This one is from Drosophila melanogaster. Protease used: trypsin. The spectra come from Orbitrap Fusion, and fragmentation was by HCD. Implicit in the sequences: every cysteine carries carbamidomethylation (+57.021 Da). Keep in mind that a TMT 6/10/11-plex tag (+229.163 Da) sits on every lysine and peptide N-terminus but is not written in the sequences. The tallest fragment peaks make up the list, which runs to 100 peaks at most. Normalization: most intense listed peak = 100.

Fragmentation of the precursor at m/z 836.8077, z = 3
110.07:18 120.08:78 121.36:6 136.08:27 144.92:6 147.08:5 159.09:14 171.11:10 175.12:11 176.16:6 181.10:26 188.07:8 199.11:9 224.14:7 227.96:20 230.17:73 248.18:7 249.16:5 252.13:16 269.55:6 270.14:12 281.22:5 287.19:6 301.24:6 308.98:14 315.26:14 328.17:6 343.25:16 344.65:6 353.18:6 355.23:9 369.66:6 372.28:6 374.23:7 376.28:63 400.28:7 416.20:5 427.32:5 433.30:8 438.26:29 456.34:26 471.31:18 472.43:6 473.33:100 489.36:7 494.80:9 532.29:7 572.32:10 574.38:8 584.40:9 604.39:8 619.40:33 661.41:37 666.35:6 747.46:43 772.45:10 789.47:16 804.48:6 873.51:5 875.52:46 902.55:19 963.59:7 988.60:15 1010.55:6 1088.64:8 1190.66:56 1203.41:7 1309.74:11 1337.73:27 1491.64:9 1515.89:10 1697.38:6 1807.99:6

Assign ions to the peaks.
[(376.28, "y1"), (473.33, "y2"), (574.38, "y3"), (661.41, "y4"), (789.47, "y5"), (902.55, "y6"), (343.25, "b1"), (456.34, "b2"), (619.40, "b3"), (747.46, "b4"), (875.52, "b5"), (988.60, "b6"), (1190.66, "b8"), (1337.73, "b9"), (315.26, "a1"), (1309.74, "a9"), (171.11, "internal PT-CO"), (181.10, "internal PT-H2O"), (199.11, "internal PT"), (252.13, "internal PTA-H2O"), (270.14, "internal PTA"), (120.08, "Imm-F"), (136.08, "Imm-Y"), (230.17, "tag ion")]

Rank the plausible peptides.
ILYQQLSDFPTALQSTPK
Confidence: 0.99
Alternative assignments: -

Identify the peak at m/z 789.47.
m/z 789.47 is due to y5, that is, the last 5 residues (QSTPK), charge 1+.